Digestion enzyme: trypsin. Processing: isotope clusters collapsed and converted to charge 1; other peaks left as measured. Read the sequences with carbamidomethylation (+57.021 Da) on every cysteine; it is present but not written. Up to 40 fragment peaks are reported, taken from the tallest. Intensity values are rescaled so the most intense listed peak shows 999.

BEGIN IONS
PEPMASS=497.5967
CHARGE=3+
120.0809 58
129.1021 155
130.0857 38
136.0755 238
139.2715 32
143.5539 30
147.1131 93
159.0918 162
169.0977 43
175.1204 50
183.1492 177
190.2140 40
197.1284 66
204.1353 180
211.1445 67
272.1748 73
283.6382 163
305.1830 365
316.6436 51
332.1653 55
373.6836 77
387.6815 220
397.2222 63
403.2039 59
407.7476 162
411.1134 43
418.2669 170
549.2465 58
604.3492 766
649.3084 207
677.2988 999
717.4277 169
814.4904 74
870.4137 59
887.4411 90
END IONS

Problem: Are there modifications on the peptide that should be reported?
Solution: No reportable modification.

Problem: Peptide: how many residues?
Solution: 13 residues long.

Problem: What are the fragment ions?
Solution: 147.1131: y1+ +K, 204.1353: y2+ +G, 305.1830: y3+ +T, 418.2669: y4+ +I, 604.3492: y5+ +W, 717.4277: y6+ +L, 814.4904: y7+ +P, 407.7476: y7++, 549.2465: b5+, 677.2988: b6+ +Q, 387.6815: b7++ +P, 887.4411: b8+ +L, 129.1021: y1-H2O+, 130.0857: y1-NH3+, 870.4137: b8-NH3+, 649.3084: a6+, 183.1492: int(PL-CO), 211.1445: int(PL), 397.2222: int(PLW), 136.0755: immonium Y, 159.0918: immonium W

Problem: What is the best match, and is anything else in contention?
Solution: YDRGGQPLWITGK
Chance of being right: 99%
Other candidates: none found

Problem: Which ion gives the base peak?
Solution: Identity of m/z 677.2988: b6+ - the first 6 residues (YDRGGQ), charge 1+.

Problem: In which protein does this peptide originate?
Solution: Programmed cell death protein 2 (LOC113495119, A0A7E5VML1, Trichoplusia ni), residues 271 to 283.

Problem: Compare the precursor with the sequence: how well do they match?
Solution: The theoretical value, m/z 497.5965, yields a relative error of +0.3 ppm.

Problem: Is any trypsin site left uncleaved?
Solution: 1, after R3.